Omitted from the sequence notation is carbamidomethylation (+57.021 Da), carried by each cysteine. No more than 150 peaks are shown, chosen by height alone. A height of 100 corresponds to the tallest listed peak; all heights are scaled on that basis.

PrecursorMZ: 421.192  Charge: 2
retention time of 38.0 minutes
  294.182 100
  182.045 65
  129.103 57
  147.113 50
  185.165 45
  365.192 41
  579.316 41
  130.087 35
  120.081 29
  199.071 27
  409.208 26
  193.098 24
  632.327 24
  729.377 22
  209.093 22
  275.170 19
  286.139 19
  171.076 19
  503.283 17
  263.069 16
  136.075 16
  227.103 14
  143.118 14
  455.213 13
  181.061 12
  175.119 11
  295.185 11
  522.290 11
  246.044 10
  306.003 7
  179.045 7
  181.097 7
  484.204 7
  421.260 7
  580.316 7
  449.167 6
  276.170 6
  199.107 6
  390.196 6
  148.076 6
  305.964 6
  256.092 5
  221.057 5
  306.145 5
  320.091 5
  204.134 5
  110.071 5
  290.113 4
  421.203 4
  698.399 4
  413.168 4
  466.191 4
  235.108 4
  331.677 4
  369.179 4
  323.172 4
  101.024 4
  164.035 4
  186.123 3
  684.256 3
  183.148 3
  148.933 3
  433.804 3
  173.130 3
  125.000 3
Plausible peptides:
* DM[Oxidation]GIDFK, very strong
Modified residues: oxidation on M2
Chemical formula: C36H56N8O13S
Theoretical neutral mass: 840.3688 Da
Explained intensity: 46%
Cleavages seen: 5 of 6
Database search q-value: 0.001
Taxon: Clostridioides difficile
Order taken from the database: D1-M2
Peak identities: 120.081 -> imm(F), 129.103 -> y1-H2O, 130.087 -> y1-NH3, 147.113 -> y1, 199.071 -> b2-CH4SO, 256.092 -> b3-CH4SO, 263.069 -> b2, 276.170 -> y2-H2O, 286.139 -> int(GID), 294.182 -> y2, 295.185 -> y2 13C, 320.091 -> b3, 369.179 -> b4-CH4SO, 409.208 -> y3, 484.204 -> b5-CH4SO, 522.290 -> y4, 579.316 -> y5, 580.316 -> y5 13C

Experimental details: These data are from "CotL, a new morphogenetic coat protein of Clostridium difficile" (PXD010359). Sampled organism(s): Clostridioides difficile 630. Sample details: strain: 630; material: spores; extract: total spore proteins, urea 8 M. The digest was prepared with trypsin. Instrument = Q Exactive HF; fragmentation = HCD.